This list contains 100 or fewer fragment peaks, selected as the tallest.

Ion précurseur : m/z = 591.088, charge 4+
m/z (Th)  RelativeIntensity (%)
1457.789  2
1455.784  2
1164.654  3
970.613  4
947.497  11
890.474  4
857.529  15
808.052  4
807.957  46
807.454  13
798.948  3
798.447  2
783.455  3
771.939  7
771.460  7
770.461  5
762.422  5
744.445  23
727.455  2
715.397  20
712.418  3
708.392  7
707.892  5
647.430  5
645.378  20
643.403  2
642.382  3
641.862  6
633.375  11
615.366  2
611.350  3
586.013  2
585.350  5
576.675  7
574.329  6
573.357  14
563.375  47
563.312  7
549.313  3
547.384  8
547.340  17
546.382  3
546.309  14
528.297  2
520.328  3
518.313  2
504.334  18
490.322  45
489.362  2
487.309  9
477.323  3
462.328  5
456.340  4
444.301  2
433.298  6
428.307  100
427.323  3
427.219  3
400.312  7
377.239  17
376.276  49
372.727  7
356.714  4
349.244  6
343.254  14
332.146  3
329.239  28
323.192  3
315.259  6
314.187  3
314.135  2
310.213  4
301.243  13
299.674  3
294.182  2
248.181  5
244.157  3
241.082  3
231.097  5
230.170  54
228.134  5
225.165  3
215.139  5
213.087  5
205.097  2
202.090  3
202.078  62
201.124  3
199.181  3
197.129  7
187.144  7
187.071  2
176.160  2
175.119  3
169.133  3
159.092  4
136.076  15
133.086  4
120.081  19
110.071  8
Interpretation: [TMT6plex]-SQTVVLLTETLGGAEEQK[TMT6plex] [very high]
PTMs: a TMT 6/10/11-plex tag on the N-terminus and a TMT 6/10/11-plex tag on K18; Chemical formula: C97[13C]8H179N23[15N]2O35; Bonds covered: 11 of 17; Source protein: Type VI secretion system baseplate subunit TssF (EU348_02690, A0A411DIB3); Position in protein: 499-516; Neutral mass: 2360.323 Da; Stretches of unproven order: S1-T3, T8-L11, G13-A14
Labelled peaks:
| m/z | ion |
|---|---|
| 230.17 | tag ion |
| 376.28 | y(1) |
| 744.45 | b(5) |
| 645.38 | b(4) |
| 504.33 | y(2) |
| 857.53 | b(6) |
| 546.31 | b(3) |
| 947.50 | y(7) |
| 633.38 | y(3) |
| 487.31 | y(2)-NH3 |
| 762.42 | y(4) |
| 970.61 | b(7) |
| 890.47 | y(6) |
| 244.16 | y(2)-NH3²⁺ |
| 615.37 | y(3)-H2O |
| 518.31 | a(3) |
| 528.30 | b(3)-H2O |

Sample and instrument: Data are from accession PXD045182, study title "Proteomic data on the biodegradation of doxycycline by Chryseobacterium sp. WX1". Derived from Chryseobacterium sp. P567. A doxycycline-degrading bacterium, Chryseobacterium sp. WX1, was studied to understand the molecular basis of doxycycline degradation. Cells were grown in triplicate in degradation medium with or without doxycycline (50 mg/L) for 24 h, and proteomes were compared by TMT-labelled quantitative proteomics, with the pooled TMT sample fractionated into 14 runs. The proteins had been digested by trypsin. Spectra were recorded on Orbitrap Exploris 480 using HCD fragmentation.